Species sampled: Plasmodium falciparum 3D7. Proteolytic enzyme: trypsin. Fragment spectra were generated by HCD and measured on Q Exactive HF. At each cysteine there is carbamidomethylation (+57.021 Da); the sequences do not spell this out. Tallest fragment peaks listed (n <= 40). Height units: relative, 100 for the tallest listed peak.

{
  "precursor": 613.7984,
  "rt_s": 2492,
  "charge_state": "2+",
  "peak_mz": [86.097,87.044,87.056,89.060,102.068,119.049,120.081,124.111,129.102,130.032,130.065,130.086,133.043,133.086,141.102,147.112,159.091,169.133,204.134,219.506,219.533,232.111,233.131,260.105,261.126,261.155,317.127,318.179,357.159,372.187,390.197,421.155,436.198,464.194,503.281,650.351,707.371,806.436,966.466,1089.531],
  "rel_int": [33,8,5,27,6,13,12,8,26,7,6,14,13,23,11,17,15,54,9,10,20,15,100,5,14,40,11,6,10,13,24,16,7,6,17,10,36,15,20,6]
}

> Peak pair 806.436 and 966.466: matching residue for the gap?
The gap is 160.030, which matches cysteine (C) with carbamidomethylation, residue mass 160.031.

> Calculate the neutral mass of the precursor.
1225.582 Da, i.e. (m/z − 1.00728) × 2.

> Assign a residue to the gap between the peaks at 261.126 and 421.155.
The two peaks differ by 160.029; this matches cysteine (C) with carbamidomethylation, residue mass 160.031.

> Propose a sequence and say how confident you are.
* M[Oxidation]ICVGFLEGGK	99%

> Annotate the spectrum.
86.097 imm L/I | 120.081 imm F | 129.102 y1-H2O | 130.086 y1-NH3 | 133.043 imm C(cam) | 147.112 y1 | 204.134 y2 | 232.111 internal CV-CO | 233.131 a2 | 260.105 internal CV | 261.126 b2 | 261.155 y3 | 317.127 internal CVG | 318.179 internal GFL | 357.159 b3-CH4SO | 372.187 y4-H2O | 390.197 y4 | 421.155 b3 | 464.194 internal CVGF | 503.281 y5 | 650.351 y6 | 707.371 y7 | 806.436 y8 | 966.466 y9